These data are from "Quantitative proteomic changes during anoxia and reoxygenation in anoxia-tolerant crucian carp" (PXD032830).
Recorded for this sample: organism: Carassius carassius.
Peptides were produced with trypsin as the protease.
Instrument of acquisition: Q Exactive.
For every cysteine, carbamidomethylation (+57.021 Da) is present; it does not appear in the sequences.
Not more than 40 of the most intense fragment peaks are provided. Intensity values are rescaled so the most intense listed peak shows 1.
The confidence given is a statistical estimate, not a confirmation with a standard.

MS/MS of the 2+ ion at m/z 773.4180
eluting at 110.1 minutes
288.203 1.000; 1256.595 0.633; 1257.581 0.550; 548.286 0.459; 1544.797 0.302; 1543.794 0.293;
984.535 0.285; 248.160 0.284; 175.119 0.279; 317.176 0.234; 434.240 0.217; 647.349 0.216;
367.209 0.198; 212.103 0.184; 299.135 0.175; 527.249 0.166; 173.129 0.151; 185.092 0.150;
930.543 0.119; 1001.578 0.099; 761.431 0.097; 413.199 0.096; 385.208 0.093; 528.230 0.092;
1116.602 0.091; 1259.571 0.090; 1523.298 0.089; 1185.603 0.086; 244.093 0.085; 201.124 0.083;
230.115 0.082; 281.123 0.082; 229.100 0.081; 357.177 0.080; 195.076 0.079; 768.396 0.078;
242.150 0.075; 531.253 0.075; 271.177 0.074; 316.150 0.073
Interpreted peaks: b2-H2O = 212.103, b2 = 230.115, int AGL = 242.150, int DAG = 244.093, y2 = 248.160, b3-H2O = 299.135, int SLD = 316.150, int LDAG = 357.177, b4-NH3 = 413.199, y3 = 434.240, b5-H2O = 527.249, b5-NH3 = 528.230, y4-NH3 = 531.253, y4 = 548.286, y5 = 647.349, b8-H2O = 768.396, y8 = 930.543, y9 = 1001.578, y10 = 1116.602
ID: QTSLDAGLLVNWTK - 50% or QTSLDAGILVNWTK - 50%
Precursor neutral mass: 1544.821 Da